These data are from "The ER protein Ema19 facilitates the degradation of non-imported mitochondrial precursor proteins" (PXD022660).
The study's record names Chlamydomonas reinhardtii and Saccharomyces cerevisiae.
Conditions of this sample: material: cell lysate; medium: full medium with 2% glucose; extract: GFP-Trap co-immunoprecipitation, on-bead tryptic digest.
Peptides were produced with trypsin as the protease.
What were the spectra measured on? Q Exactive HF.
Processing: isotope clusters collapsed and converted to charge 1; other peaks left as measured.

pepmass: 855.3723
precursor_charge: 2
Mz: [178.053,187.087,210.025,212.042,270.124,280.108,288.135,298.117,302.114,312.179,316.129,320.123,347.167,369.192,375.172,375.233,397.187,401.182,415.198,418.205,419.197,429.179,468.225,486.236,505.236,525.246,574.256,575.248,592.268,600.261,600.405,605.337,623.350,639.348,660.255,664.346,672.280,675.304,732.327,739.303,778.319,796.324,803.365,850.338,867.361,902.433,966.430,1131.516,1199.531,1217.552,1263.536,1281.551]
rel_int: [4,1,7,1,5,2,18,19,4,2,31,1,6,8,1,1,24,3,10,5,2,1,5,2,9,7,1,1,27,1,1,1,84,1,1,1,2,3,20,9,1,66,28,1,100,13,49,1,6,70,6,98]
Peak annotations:
505.236,y(5)
592.268,y(6) +S
1263.536,y(11)
574.256,y(6)-18
575.248,y(6)-17
429.179,b(4)-18
Top candidate: ALM[Oxidation]DWLDEQSDASGR
Confidence in the match: 0.60